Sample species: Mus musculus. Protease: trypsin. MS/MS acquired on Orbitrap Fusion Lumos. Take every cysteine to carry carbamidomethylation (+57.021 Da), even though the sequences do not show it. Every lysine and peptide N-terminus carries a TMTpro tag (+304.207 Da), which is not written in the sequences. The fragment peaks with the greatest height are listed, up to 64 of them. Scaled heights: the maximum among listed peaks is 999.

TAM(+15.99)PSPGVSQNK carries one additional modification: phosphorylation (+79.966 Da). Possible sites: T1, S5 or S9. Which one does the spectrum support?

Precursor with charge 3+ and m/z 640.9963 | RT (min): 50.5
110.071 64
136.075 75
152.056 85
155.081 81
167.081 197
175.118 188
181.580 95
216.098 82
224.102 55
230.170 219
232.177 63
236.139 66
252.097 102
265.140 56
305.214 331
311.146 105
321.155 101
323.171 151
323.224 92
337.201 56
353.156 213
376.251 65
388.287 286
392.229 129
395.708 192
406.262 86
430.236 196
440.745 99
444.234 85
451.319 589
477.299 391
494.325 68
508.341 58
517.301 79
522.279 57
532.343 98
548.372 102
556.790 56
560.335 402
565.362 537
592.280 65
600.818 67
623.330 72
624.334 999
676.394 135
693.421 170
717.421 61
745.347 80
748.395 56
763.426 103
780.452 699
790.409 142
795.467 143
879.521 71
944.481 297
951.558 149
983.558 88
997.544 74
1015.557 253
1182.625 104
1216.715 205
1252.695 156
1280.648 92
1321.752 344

The modification must be on S5, not on T1, to fit b1 at 406.262, b2 at 477.299 and b3 at 624.334. For y7++ at 517.301, y4 at 780.452 and y5 at 879.521, S5 gives a match and placement on S9 gives none. The modification lies on S5, hence TAM(+15.99)PS(+79.97)PGVSQNK.

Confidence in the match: secure, 99%
Explained peaks: 155.081 -> int(PG), 216.098 -> int(SQ), 305.214 -> tag ion, 406.262 -> b1, 451.319 -> y1, 477.299 -> b2, 517.301 -> y7++, 560.335 -> b3-CH4SO, 565.362 -> y2, 624.334 -> b3, 676.394 -> y3-NH3, 693.421 -> y3, 763.426 -> y4-NH3, 780.452 -> y4, 790.409 -> b5-H3PO4, 879.521 -> y5, 944.481 -> b7-H3PO4